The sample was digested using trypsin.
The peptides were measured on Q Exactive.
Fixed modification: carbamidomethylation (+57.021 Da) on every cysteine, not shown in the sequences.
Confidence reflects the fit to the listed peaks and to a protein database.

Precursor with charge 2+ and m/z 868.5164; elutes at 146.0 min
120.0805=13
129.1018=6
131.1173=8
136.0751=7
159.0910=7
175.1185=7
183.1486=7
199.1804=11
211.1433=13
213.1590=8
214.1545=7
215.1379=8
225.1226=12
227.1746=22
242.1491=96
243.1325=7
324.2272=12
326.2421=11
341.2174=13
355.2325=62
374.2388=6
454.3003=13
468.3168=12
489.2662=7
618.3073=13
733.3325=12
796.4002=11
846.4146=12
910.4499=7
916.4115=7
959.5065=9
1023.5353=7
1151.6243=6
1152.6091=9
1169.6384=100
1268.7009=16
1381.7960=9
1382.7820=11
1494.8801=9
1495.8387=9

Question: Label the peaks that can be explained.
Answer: 374.2388 is y3 +NLK, 489.2662 is y4 +D, 618.3073 is y5 +E, 733.3325 is y6 +D, 846.4146 is y7 +L, 959.5065 is y8 +L, 1169.6384 is y10 +PL, 1268.7009 is y11 +V, 1381.7960 is y12 +L, 1494.8801 is y13 +I, 242.1491 is b2 +LQ, 355.2325 is b3 +I, 468.3168 is b4 +L, 129.1018 is y1-H2O, 1151.6243 is y10-H2O, 1152.6091 is y10-NH3, 225.1226 is b2-NH3, 214.1545 is a2, 183.1486 is int. PL-CO, 199.1804 is int. IL-CO, 211.1433 is int. PL, 213.1590 is int. LV, 227.1746 is int. IL, 324.2272 is int. PLL, 326.2421 is int. ILV, 454.3003 is int. QILV

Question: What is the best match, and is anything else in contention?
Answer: LQILVPLLLDEDNLK
Posterior probability: 0.99

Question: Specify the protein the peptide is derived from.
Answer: ATL (MEDL_2902, A0A8S3PUR0), residues 284 to 298.

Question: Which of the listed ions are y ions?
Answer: y3, y4, y5, y6, y7, y8, y10, y11, y12 and y13.

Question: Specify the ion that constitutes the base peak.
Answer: Peak at m/z 1169.6384, assigned y10: the last 10 residues (PLLLDEDNLK), charge 1+.

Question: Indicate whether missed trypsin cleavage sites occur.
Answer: No missed sites.